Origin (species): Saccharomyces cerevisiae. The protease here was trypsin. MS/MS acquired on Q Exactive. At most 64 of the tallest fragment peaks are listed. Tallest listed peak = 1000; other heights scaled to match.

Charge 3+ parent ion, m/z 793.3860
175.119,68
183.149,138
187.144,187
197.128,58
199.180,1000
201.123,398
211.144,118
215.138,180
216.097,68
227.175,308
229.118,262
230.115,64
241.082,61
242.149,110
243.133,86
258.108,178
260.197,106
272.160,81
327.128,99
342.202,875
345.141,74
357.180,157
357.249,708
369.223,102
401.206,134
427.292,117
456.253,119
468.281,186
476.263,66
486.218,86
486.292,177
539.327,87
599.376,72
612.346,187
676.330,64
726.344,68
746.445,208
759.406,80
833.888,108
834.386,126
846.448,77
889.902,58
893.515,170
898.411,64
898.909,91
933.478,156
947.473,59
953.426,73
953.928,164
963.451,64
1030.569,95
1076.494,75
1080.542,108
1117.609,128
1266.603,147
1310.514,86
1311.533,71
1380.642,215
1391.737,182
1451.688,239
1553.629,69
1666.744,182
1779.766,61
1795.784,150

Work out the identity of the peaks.
183.149 int(PL-28), 199.180 a2, 201.123 int(ID-28), 211.144 int(PL), 215.138 int(IE-28), 216.097 int(SQ), 227.175 b2, 229.118 int(ID), 230.115 int(QE-28), 242.149 int(IQ), 243.133 int(IE), 258.108 int(QE), 260.197 y2, 327.128 int(QES-18), 342.202 b3, 345.141 int(QES), 357.249 y3, 468.281 y4-18, 486.218 int(DIQE), 486.292 y4, 599.376 y5, 726.344 y12(2+), 746.445 y6, 833.888 y14(2+), 834.386 y14(2+) M+1, 889.902 y15-17(2+), 893.515 y7, 898.411 y15(2+), 898.909 y15(2+) M+1, 953.426 y16-18(2+), 953.928 y16-17(2+), 1030.569 y8, 1076.494 y18(2+), 1117.609 y9, 1266.603 y10, 1380.642 y11, 1451.688 y12, 1779.766 b15

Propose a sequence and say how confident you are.
IIDIQESQANC(mmts)SHFFIEPLK
Chance of being right: 0.99

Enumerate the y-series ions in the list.
y2, y3, y4, y5, y6, y7, y8, y9, y10, y11, y12, y14, y15 and y18.

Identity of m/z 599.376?
m/z 599.376 = y5; the last 5 residues (IEPLK), charge 1+.

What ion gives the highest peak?
The ion a2 gives the peak at m/z 199.180; it corresponds to the first 2 residues (II), charge 1+, minus CO.

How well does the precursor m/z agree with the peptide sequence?
With a calculated m/z of 793.3888, the error comes to -3.6 ppm.